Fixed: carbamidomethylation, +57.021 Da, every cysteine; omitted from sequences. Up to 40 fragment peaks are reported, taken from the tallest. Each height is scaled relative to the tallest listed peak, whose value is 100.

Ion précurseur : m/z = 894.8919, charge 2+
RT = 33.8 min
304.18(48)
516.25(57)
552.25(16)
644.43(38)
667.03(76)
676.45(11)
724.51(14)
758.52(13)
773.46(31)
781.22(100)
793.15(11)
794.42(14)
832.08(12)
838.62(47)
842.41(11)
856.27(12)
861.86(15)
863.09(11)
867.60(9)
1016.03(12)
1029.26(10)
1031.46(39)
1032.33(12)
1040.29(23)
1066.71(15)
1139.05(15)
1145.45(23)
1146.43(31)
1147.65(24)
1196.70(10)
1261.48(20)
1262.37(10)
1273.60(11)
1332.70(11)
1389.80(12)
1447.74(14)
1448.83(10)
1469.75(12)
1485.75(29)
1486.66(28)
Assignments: 781.22 y13^2, 667.03 y11^2, 516.25 y4, 304.18 y2, 838.62 y14^2, 1031.46 y8, 644.43 y5, 1146.43 y9, 773.46 y6, 1485.75 b13, 1486.66 b13 isotope, 1145.45 b10, 1261.48 y10, 724.51 y12^2, 1447.74 y12, 758.52 b7, 1032.33 y8 isotope, 1273.60 b11, 1332.70 y11, 1262.37 y10 isotope, 1448.83 y12 isotope
Top hit: IDLDADDEEEKPDER 99%
Mods: none
Calculated mass: 1787.7697 Da
Matched intensity: 72%
Protein match: Sodium/glucose cotransporter 1 (SLC5A1, A0A8V1A144)
Protein positions: 595-609
Order not fixed by the main ion series: P12-D13, E14-R15

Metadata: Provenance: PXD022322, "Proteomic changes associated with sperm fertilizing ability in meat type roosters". Organism of origin: Gallus gallus. Experimental condition: material: spermatozoa. Enzyme used for proteolysis: trypsin. These spectra were measured on LTQ Orbitrap Velos. Fragment m/z values are accurate only to about 0.5.